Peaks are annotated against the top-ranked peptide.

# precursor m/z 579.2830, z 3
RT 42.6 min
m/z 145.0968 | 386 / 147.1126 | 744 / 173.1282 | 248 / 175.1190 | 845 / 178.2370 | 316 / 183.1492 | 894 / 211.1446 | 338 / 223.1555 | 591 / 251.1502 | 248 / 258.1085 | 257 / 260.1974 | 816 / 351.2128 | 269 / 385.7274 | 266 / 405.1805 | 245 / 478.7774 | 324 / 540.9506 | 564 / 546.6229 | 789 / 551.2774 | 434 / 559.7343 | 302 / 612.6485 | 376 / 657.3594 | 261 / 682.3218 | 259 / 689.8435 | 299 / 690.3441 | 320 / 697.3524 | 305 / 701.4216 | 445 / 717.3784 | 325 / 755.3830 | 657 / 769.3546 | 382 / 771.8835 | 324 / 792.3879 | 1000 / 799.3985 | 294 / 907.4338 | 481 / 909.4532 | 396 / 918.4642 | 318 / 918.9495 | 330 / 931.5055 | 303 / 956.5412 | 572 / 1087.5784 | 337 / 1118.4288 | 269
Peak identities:
mz,ion
147.1126,y1 +K
260.1974,y2 +I
701.4216,y6
351.2128,y6++
551.2774,b5
682.3218,b6 +M
769.3546,b7 +S
385.7274,y7-H3PO4++
956.5412,y9-H3PO4
478.7774,y9-H3PO4++
1087.5784,y10-H3PO4
755.3830,y14-H3PO4++
546.6229,prec-H3PO4+++
Sequence: KSTSFMSVS(+79.97)PSKEIK (prob. 99%)
Modifications: phosphorylation on S9
Chemical formula: C72H123N18O27PS
Calculated monoisotopic mass: 1734.8263 Da
Precursor error: +0.5 ppm
Explained intensity: 37%
Cleavages seen: 6 of 14
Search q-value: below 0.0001
Precursor neutral mass: 1734.827 Da
Order taken from the database: K1-F5, V8-S9, P10-E13

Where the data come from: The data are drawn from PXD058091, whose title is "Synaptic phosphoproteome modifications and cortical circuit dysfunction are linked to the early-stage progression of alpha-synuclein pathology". The biological source of the sample is Mus musculus. Experimental condition: strain: C57; material: sensorimotor cortex homogenate; treatment: monomeric alpha-synuclein (control); time: 3 months post-injection; extract: phosphopeptide enrichment (PolyMAC). The digest was prepared with trypsin. Data were collected with HCD fragmentation on Orbitrap Fusion Lumos.